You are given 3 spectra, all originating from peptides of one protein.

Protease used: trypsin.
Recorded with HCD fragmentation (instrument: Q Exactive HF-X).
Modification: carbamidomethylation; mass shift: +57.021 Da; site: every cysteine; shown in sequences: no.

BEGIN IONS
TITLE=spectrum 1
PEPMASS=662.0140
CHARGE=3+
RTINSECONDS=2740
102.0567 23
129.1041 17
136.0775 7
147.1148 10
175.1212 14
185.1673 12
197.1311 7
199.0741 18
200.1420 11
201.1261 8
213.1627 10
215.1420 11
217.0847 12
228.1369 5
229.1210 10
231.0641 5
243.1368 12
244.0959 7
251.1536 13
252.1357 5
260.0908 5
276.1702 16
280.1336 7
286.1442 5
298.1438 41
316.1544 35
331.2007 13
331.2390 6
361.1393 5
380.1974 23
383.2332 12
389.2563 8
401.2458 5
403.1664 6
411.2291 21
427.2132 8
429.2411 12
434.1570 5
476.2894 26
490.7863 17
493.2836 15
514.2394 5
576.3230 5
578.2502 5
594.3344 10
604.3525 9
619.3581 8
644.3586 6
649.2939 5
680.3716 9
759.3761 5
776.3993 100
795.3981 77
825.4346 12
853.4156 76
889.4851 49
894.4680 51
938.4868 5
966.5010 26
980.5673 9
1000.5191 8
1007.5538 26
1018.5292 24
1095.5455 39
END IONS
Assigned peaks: 776.3993 [y7] | 853.4156 [b8] | 889.4851 [y8] | 1095.5455 [b10] | 966.5010 [b9] | 476.2894 [y4] | 1018.5292 [y9] | 380.1974 [b3] | 102.0567 [immonium E] | 276.1702 [y2] | 493.2836 [b4] | 175.1212 [y1] | 251.1536 [b2] | 243.1368 [int(EI)] | 215.1420 [int(IT)] | 229.1210 [int(DI)] | 594.3344 [b5] | 604.3525 [y5] | 201.1261 [int(SI)] | 427.2132 [b8 2+] | 1000.5191 [y9-H2O] | 389.2563 [y3] | 197.1311 [int(IT-H2O)] | 260.0908 [int(SGD)] | 576.3230 [b5-H2O] | 759.3761 [y7-NH3] | 286.1442 [int(GDI)] | 361.1393 [int(TSGD)]
Match: LHEITSGDIEIDGQSITR
Assignment confidence: 99%

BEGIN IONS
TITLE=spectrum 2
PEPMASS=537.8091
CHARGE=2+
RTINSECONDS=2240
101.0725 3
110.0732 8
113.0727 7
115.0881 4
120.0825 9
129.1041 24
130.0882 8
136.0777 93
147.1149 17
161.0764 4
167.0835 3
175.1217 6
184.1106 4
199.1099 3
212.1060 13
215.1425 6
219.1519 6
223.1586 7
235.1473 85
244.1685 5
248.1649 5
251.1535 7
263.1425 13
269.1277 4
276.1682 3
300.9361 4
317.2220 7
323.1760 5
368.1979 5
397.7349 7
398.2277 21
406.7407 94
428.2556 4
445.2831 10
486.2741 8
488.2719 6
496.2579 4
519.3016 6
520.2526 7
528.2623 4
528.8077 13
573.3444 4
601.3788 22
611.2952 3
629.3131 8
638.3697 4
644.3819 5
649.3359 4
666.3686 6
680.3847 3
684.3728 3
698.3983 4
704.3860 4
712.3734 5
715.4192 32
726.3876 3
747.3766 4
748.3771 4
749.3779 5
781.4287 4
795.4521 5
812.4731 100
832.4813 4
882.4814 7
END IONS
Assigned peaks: 812.4731 [y8] | 406.7407 [y8 2+] | 136.0777 [immonium Y] | 235.1473 [a2] | 715.4192 [y7] | 129.1041 [y1-H2O] | 601.3788 [y6] | 398.2277 [y8-NH3 2+] | 147.1149 [y1] | 263.1425 [b2] | 528.8077 [precursor-H2O 2+] | 212.1060 [int(PN)] | 445.2831 [y4] | 130.0882 [y1-NH3] | 317.2220 [y3] | 488.2719 [y9 2+] | 795.4521 [y8-NH3] | 368.1979 [int(PNGV)] | 184.1106 [int(PN-CO)] | 496.2579 [int(PNGVQ)] | 269.1277 [int(PNG)] | 428.2556 [y4-NH3] | 698.3983 [y7-NH3] | 101.0725 [immonium Q]
Match: VYPNGVQGLK
Assignment confidence: 99%

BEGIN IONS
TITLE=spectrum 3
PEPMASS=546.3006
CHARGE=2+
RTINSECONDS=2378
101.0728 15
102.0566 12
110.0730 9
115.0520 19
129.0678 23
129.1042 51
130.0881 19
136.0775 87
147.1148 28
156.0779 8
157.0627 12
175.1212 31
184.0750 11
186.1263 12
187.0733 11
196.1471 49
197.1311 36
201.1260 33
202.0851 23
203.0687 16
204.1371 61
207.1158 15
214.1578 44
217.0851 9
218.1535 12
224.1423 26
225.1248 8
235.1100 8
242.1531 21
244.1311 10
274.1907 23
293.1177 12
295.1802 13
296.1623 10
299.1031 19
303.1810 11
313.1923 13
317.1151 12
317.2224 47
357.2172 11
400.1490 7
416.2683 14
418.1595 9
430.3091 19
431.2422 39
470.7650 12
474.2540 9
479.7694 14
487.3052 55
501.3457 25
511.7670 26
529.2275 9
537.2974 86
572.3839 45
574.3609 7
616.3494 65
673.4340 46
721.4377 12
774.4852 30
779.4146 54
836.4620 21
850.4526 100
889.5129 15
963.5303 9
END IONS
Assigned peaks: 850.4526 [y7] | 136.0775 [immonium Y] | 537.2974 [precursor-H2O 2+] | 616.3494 [y5] | 487.3052 [y4] | 779.4146 [y6] | 214.1578 [a2] | 175.1212 [y1] | 224.1423 [b2-H2O] | 242.1531 [b2] | 101.0728 [a1] | 207.1158 [int(AY-CO)] | 416.2683 [y3] | 295.1802 [b3-H2O] | 313.1923 [b3] | 293.1177 [int(YE)] | 102.0566 [immonium E] | 303.1810 [y2] | 296.1623 [b3-NH3] | 963.5303 [y8] | 225.1248 [b2-NH3] | 235.1100 [int(AY)]
Match: QLAYEALQR
Assignment confidence: 90%
Likely co-fragmented peptide: GGSDTTAALLGK [z=2] - 115.0520 [b2] | 147.1148 [y1] | 202.0851 [b3] | 204.1371 [y2] | 317.1151 [b4] | 317.2224 [y3] | 418.1595 [b5] | 430.3091 [y4] | 501.3457 [y5] | 572.3839 [y6] | 673.4340 [y7] | 774.4852 [y8] | 889.5129 [y9]

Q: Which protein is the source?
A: Phosphonate ABC transporter ATP-binding protein (phnC, A0AAW9JV11, Carnobacterium maltaromaticum).

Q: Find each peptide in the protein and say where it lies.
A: VYPNGVQGLK (20-29), LHEITSGDIEIDGQSITR (61-78), QLAYEALQR (134-142).

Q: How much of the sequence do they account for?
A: The protein has 265 residues and they cover 37 of them (14%).